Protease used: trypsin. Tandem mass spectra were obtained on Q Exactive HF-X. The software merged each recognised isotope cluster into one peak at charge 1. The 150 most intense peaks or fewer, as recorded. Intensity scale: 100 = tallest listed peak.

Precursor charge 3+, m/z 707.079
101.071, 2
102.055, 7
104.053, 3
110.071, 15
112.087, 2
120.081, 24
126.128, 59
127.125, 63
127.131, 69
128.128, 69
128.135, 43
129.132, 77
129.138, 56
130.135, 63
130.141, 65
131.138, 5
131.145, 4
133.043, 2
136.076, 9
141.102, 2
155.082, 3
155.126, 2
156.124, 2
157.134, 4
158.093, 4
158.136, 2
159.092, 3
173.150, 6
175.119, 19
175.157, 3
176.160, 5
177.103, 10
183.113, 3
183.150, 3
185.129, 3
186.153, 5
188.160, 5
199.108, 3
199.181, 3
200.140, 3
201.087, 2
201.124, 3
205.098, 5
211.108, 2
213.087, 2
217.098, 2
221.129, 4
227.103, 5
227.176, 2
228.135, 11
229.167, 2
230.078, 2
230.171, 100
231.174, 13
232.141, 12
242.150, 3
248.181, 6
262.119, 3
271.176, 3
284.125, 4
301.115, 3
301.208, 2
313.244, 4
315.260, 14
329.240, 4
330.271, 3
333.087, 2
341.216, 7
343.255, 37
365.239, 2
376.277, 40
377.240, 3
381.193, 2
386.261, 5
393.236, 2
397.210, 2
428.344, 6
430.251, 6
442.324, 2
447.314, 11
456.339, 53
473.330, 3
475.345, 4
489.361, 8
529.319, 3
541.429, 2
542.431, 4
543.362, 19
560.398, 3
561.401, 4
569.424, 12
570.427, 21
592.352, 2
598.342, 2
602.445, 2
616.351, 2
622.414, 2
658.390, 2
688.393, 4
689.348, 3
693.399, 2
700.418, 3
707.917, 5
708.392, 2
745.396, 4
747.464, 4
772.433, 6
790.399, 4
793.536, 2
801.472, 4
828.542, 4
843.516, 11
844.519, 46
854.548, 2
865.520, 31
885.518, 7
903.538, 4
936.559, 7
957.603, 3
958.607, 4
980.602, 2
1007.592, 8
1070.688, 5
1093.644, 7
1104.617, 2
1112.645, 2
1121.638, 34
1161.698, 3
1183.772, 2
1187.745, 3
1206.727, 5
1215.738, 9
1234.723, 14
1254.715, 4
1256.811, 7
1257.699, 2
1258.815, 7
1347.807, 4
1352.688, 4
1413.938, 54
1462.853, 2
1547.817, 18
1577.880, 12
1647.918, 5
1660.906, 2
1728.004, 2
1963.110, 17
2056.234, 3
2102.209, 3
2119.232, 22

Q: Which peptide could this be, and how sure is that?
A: (tmt)-YK(tmt)DAANLLNDALAIR
Reliability: 99%

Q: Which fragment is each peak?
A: [(112.087, "immonium R-NH3"), (126.128, "reporter ion"), (127.125, "reporter ion"), (127.131, "reporter ion"), (128.128, "reporter ion"), (128.135, "reporter ion"), (129.132, "reporter ion"), (129.138, "reporter ion"), (130.135, "reporter ion"), (130.141, "reporter ion"), (131.138, "reporter ion"), (131.145, "reporter ion"), (136.076, "immonium Y"), (158.093, "y1-NH3+"), (175.119, "y1+"), (230.171, "intact tag"), (231.174, "intact tag iso1"), (271.176, "y2-NH3+"), (365.239, "a1+"), (393.236, "b1+"), (543.362, "y5+"), (658.390, "y6+"), (772.433, "y7+"), (865.520, "b3+"), (885.518, "y8+"), (936.559, "b4+"), (1007.592, "b5+"), (1093.644, "a6+"), (1104.617, "b6-NH3+"), (1112.645, "y10+"), (1121.638, "b6+"), (1206.727, "a7+"), (1234.723, "b7+"), (1254.715, "y12+"), (1347.807, "b8+"), (1647.918, "b11+"), (2119.232, "p+")]